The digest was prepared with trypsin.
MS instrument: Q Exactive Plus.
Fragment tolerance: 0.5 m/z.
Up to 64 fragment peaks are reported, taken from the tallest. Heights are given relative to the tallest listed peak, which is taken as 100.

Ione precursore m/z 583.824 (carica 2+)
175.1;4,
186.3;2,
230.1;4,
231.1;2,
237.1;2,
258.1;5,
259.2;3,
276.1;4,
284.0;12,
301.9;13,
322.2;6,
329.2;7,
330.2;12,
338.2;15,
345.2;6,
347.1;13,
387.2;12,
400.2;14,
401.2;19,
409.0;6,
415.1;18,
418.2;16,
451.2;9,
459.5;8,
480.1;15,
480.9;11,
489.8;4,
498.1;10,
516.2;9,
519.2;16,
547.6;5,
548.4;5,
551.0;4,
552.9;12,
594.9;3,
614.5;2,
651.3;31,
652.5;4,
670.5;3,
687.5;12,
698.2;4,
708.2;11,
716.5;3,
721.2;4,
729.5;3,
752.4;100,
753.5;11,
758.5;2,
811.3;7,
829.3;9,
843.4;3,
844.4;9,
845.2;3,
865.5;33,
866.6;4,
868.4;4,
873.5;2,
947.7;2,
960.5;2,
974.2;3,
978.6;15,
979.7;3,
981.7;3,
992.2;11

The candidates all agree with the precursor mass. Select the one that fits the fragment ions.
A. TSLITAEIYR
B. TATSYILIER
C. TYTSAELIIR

Candidate A. Matching the b and y ions to the spectrum gives 14 for A, 4 for B and 4 for C.

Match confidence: 99%
Fragment assignments: [(175.1, "y1"), (338.2, "y2"), (451.2, "y3"), (651.3, "y5"), (752.4, "y6"), (865.5, "y7"), (978.6, "y8"), (489.8, "y8^2"), (301.9, "b3"), (415.1, "b4"), (516.2, "b5"), (716.5, "b7"), (829.3, "b8"), (960.5, "y8-18"), (284.0, "b3-18"), (698.2, "b7-18"), (811.3, "b8-18"), (387.2, "a4"), (652.5, "y5+i"), (753.5, "y6+i"), (866.6, "y7+i"), (979.7, "y8+i")]